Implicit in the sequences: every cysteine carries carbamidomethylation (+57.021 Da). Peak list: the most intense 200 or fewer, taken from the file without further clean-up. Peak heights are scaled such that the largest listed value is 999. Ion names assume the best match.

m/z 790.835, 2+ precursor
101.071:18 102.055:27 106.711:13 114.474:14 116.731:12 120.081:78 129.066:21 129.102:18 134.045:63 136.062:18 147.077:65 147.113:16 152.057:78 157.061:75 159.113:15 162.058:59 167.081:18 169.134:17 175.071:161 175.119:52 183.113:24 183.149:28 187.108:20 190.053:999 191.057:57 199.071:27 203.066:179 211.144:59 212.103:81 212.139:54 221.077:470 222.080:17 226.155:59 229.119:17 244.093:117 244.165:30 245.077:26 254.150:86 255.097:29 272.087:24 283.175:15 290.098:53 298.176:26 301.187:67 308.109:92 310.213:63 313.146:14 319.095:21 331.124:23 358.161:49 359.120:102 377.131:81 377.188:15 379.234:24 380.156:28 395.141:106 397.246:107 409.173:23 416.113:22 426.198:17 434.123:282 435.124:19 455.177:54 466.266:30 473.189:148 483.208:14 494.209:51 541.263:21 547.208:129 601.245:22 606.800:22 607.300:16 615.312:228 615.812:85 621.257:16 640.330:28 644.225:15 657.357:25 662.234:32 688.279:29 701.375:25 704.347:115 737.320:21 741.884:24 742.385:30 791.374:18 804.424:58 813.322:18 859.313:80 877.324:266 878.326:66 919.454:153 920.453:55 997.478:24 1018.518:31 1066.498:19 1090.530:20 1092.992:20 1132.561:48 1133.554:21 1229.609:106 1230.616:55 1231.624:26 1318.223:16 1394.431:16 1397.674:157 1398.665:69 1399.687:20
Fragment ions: 134.045: y1 +D, 221.077: y2 +S, 308.109: y3 +S, 395.141: y4 +S, 494.209: y5 +V, 704.347: y7 +PL, 190.053: b1 +[Acetyl]-M[Oxidation], 319.095: b2 +E, 434.123: b3 +D, 547.208: b4 +L, 662.234: b5 +D, 877.324: b7 +QS, 203.066: y2-H2O, 290.098: y3-H2O, 377.131: y4-H2O, 255.097: b2-CH4SO, 416.113: b3-H2O, 483.208: b4-CH4SO, 644.225: b5-H2O, 813.322: b7-CH4SO, 859.313: b7-H2O, 162.058: a1, 147.077: int. SS-CO, 157.061: int. SS-H2O, 159.113: int. VS-CO, 175.071: int. SS, 183.149: int. PL-CO, 187.108: int. VS, 211.144: int. PL, 229.119: int. DL, 244.093: int. DQ, 245.077: int. ED, 298.176: int. SPL, 310.213: int. PLV, 331.124: int. DQS, 358.161: int. EDL, 397.246: int. SPLV, 473.189: int. EDLD, 101.071: immonium Q, 102.055: immonium E, 191.057: b1 M+1, 222.080: y2 M+1, 435.124: b3 M+1, 878.326: b7 M+1
Candidate peptides:
#1 [Acetyl]-M[Oxidation]EDLDQSPLVSSSD 99%
Formula: C63H101N15O30S
Share of listed intensity explained: 62%
Protein: Reticulon-4 (RTN4, Q9NQC3)
Precursor neutral mass: 1579.655 Da
Order taken from the database: Q6-S7, P8-L9

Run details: This one is from Homo sapiens. Conditions of this sample: method: Q Exactive. Acquired with HCD fragmentation.